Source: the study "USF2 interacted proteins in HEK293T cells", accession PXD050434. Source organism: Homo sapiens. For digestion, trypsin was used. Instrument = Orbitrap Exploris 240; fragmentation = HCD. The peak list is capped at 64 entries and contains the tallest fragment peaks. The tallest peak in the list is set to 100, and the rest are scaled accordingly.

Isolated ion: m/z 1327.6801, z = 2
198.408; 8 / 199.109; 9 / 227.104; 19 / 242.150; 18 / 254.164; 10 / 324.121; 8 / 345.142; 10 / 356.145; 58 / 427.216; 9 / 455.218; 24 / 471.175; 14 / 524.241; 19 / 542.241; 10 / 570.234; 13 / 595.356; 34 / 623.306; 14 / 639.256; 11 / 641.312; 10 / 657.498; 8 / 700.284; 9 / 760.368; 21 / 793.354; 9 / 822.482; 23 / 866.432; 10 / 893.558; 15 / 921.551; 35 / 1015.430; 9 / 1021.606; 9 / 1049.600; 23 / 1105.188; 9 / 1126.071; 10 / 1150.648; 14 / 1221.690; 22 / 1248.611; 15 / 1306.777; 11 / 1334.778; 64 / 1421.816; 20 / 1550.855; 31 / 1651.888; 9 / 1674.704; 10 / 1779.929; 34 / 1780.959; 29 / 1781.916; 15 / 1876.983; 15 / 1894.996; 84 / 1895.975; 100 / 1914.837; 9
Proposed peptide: RPLIDQVVQTALSETQDPEEVSVT
Estimated confidence: secure, 99%
Elemental formula: C113H188N30O43; Calculated mass: 2653.3447 Da; Error: +0.4 ppm; Explained intensity: 60%; Bond coverage: 13 of 23; Protein's organism: Homo sapiens; Neutral mass: 2653.346 Da; Specificity: one end was not made by the enzyme; Residues the ladder does not order: R1-P2, L3-D5, Q6-V7, P18-T24
Annotation:
199.109 → internal PE-CO
227.104 → internal PE
254.164 → b2
345.142 → internal TQD
356.145 → internal PEE
471.175 → internal DPEE
595.356 → b5
641.312 → internal PEEVSV
760.368 → y7
822.482 → b7
893.558 → a8
921.551 → b8
1049.600 → b9
1150.648 → b10
1221.690 → b11
1306.777 → a12
1334.778 → b12
1421.816 → b13
1550.855 → b14
1651.888 → b15
1779.929 → b16
1876.983 → b17-H2O
1894.996 → b17